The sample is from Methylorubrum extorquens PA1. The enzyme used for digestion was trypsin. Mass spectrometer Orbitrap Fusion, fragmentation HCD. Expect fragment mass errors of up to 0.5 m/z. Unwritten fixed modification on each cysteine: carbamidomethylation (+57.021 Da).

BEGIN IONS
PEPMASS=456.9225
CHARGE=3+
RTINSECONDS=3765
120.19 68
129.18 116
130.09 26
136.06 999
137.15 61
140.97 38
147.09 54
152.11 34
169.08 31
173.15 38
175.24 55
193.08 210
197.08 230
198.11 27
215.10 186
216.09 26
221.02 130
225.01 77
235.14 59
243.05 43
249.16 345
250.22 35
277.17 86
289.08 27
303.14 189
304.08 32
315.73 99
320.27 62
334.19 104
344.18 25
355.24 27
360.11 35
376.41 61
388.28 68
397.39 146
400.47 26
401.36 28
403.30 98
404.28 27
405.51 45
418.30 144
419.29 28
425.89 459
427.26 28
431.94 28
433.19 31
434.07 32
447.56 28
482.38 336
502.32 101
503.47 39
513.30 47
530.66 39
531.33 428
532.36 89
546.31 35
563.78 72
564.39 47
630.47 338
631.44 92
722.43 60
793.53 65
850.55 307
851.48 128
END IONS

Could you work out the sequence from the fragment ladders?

For precursor m/z 456.9225 and charge 3+: neutral mass 1367.746 Da.

Beginning at water plus a proton (19.018), read the y ions from the C-terminus:
y1 147.09: +128.07 = K/Q
y2 303.14: +156.05 = R
y3 418.30: +115.16 = D
y4 531.33: +113.03 = L/I
y5 630.47: +99.14 = V
y6 793.53: +163.06 = Y
y7 850.55: +57.02 = G
Gap from the last y ion to MH+: 518.20 = a gap of unknown composition

From these steps alone: {518.20}GYVLDR(K/Q). Leu and Ile weigh the same, so both are written L.

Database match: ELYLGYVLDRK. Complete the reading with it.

518.20 = ELYL (calculated 518.274)
The peptide's calculated mass is 1367.745 Da.

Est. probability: 0.99
Fragment ions:
136.06  imm Y
425.89  y7(2+)
531.33  y4
630.47  y5
482.38  y8(2+)
850.55  y7
303.14  y2
215.10  a2
397.39  y6(2+)
418.30  y3
851.48  y7 M+1
129.18  y1-H2O
502.32  b4-NH3
315.73  y5(2+)
631.44  y5 M+1
532.36  y4 M+1
793.53  y6
147.09  y1
503.47  b4-NH3 M+1
419.29  y3 M+1